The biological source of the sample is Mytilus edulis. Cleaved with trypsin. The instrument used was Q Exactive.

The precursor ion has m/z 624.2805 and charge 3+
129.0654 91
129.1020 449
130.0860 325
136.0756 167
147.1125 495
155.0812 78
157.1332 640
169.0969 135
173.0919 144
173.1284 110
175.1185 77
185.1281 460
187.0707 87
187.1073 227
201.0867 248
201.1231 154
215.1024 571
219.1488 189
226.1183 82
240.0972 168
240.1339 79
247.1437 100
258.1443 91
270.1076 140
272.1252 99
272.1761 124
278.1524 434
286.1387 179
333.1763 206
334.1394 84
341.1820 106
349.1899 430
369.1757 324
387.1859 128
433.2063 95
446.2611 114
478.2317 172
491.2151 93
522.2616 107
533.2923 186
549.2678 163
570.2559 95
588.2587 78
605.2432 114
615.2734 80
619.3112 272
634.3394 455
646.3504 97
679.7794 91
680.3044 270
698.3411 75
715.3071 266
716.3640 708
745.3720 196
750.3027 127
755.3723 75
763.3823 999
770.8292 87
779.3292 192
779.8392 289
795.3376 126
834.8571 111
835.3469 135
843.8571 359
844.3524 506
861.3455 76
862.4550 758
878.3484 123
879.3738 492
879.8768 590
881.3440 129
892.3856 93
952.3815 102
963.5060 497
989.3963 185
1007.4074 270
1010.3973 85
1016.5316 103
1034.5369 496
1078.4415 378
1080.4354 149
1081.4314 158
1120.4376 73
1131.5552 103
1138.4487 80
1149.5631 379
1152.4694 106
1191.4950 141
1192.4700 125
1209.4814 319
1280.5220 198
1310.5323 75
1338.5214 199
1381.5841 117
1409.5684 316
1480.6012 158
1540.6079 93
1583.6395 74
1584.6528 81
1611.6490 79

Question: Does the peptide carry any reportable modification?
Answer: No, nothing to report.

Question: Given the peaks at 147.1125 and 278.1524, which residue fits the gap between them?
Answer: The difference is 131.0399, which corresponds to methionine (M), residue mass 131.0405.

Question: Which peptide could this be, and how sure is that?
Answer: LAEQAERYDDMAEAMK
How sure: confident

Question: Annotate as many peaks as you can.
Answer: 147.1125 (y1); 278.1524 (y2); 349.1899 (y3); 478.2317 (y4); 549.2678 (y5); 680.3044 (y6); 795.3376 (y7); 715.3071 (y12^2); 779.3292 (y13^2); 843.8571 (y14^2); 879.3738 (y15^2); 185.1281 (b2); 129.1020 (y1-18); 130.0860 (y1-17); 770.8292 (y13-17^2); 834.8571 (y14-18^2); 835.3469 (y14-17^2); 157.1332 (a2); 272.1252 (int(AEA)); 136.0756 (imm Y); 844.3524 (y14^2 13C); 879.8768 (y15^2 13C)
Likely also present: VDATVETSLGEK (2+), giving 215.1024 (b2); 286.1387 (b3); 333.1763 (y3); 387.1859 (b4); 446.2611 (y4); 533.2923 (y5); 634.3394 (y6); 763.3823 (y7); 862.4550 (y8); 1034.5369 (y10); 1149.5631 (y11)